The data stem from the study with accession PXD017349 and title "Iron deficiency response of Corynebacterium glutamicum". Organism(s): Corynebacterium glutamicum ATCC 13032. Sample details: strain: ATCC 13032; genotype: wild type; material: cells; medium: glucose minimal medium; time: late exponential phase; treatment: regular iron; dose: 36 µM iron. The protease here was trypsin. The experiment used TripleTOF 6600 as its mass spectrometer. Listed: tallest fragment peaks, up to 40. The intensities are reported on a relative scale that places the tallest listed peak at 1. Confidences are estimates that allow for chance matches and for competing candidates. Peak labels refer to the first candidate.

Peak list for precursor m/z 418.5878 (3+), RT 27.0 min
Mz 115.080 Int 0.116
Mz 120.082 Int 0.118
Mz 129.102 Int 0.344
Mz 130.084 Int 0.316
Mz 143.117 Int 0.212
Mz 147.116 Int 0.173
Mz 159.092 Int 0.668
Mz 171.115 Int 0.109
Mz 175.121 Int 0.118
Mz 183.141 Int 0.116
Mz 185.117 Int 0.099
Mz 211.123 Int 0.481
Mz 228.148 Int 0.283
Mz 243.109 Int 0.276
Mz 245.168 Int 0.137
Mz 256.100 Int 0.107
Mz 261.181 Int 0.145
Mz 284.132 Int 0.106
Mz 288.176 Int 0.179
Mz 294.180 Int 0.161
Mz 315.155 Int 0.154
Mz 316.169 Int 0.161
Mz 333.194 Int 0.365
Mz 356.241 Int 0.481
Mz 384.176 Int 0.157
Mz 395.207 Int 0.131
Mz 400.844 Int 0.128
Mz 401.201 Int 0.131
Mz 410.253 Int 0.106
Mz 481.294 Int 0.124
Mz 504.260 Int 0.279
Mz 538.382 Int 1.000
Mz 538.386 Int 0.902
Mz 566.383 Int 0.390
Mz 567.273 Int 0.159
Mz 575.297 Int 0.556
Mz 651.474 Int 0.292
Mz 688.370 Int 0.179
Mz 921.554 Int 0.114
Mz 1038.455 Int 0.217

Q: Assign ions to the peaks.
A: 129.10 y1-H2O; 130.08 y1-NH3; 147.12 y1; 159.09 imm(W); 211.12 b2-NH3; 228.15 b2; 243.11 internal-AGN; 316.17 y2-NH3; 333.19 y2; 356.24 b3; 504.26 y4; 538.39 a5; 566.38 b5; 575.30 y5; 688.37 y6; 921.55 b9

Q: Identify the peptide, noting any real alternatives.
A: ARKPLIAGNWK
P(correct): 99%

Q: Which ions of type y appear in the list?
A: y1, y2, y4, y5 and y6.

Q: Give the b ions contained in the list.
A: b2, b3, b5 and b9.

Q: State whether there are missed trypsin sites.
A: Uncut after R2; total 1.

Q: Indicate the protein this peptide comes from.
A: Triosephosphate isomerase (tpiA, P19583), residues 2 to 12.